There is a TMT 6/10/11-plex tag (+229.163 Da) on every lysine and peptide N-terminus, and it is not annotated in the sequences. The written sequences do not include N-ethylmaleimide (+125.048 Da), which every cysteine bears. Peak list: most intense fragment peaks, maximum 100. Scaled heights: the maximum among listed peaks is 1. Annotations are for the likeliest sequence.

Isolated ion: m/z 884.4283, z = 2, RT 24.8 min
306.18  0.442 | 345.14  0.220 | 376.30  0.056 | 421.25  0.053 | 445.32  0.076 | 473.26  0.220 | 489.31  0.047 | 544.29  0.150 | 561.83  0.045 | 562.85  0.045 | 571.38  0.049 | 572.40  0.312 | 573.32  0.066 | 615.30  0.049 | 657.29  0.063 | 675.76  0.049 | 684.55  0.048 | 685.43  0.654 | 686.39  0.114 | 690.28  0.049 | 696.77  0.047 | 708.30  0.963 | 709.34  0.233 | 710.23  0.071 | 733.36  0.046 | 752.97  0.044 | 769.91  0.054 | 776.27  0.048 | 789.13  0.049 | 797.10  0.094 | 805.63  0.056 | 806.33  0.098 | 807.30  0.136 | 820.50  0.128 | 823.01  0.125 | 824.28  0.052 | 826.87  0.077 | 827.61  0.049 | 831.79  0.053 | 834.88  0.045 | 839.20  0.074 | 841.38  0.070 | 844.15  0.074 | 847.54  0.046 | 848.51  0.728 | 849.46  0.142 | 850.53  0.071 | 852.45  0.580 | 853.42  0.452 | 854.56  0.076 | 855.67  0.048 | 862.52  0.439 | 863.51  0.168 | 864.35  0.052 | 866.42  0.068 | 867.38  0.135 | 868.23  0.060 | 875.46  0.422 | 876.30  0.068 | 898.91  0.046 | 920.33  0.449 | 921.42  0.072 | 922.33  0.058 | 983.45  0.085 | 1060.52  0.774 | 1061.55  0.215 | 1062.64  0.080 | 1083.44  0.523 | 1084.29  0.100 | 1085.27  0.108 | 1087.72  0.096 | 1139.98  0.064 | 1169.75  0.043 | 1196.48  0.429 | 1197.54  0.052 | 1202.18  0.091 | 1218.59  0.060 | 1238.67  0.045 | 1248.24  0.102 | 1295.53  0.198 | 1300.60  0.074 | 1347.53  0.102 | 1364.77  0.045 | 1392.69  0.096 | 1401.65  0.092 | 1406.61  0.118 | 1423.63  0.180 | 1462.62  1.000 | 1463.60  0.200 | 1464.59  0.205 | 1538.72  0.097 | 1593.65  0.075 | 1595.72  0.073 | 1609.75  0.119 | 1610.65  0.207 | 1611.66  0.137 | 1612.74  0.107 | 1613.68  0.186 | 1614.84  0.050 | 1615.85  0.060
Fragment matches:
m/z 306.18: y2
m/z 345.14: b1
m/z 421.25: y3
m/z 445.32: a2
m/z 473.26: b2
m/z 544.29: a3
m/z 572.40: b3
m/z 573.32: b3 isotope
m/z 685.43: b4
m/z 686.39: b4 isotope
m/z 690.28: y6-H2O
m/z 708.30: y6
m/z 709.34: y6 isotope
m/z 806.33: y7-NH3
m/z 820.50: a5
m/z 848.51: b5
m/z 849.46: b5 isotope
m/z 875.46: parent-H2O^2+
m/z 920.33: y8
m/z 921.42: y8 isotope
m/z 1060.52: b7
m/z 1061.55: b7 isotope
m/z 1083.44: y9
m/z 1084.29: y9 isotope
m/z 1196.48: y10
m/z 1197.54: y10 isotope
m/z 1218.59: b9
m/z 1295.53: y11
m/z 1347.53: b10
m/z 1406.61: y12-NH3
m/z 1423.63: y12
m/z 1462.62: b11
m/z 1463.60: b11 isotope
m/z 1593.65: b12
Match: DQVIYPDSAEDMR
Probability correct: 99%
Chemical formula: C72[13C]4H119N18[15N]O27S
Monoisotopic mass: 1766.8348 Da
Intensity explained: 60%
Bond coverage: 10 of 12
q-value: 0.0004
From protein: ATP-binding cassette sub-family D member 1 (Abcd1, P48410)
Species: Mus musculus
Observed mass: 1766.842 Da

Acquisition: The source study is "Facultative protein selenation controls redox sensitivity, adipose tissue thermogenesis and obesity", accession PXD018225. The sample comes from Mus musculus. Cleaved with trypsin. Instrument = LTQ Orbitrap Velos; fragmentation = CID. The fragment scans are low resolution (about ±0.5 m/z).